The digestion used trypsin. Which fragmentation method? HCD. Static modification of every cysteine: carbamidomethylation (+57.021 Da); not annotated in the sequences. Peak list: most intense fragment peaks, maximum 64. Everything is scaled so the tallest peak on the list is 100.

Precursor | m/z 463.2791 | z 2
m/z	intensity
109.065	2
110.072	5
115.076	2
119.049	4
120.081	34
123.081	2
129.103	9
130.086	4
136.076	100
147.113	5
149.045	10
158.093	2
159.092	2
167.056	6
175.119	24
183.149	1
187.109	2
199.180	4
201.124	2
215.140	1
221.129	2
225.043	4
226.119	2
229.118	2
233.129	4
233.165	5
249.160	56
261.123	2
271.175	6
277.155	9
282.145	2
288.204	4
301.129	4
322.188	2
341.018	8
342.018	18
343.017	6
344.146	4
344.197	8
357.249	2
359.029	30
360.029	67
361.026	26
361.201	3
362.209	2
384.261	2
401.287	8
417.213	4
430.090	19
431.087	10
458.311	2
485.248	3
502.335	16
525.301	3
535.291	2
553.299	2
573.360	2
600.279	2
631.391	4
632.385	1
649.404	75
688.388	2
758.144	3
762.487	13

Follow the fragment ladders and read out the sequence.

The precursor is at m/z 463.2791, its charge is 2+, and its neutral mass is 924.544 Da.

We read the y series from the C-terminus, starting from water plus a proton (19.018):
y1 175.119: +156.101 = R
y2 288.204: +113.085 = L/I
y3 401.287: +113.083 = L/I
y4 502.335: +101.048 = T
y5 649.404: +147.069 = F
y6 762.487: +113.083 = L/I
Taking the last y ion from MH+ leaves 163.06 = Y

The matched sequence, YLFTLIR, has a theoretical mass of 924.543 Da. The mass differences alone cannot distinguish L from I.

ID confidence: 99%
Annotated peaks:
y1 175.119
y2 288.204
y3 401.287
y4 502.335
y5 649.404
y6 762.487
b2 277.155
y1-NH3 158.093
y2-NH3 271.175
y3-NH3 384.261
y5-H2O 631.391
a2 249.160
internal TL 215.140
internal LFT-H2O 344.197
internal LFT 362.209
imm(F) 120.081
imm(Y) 136.076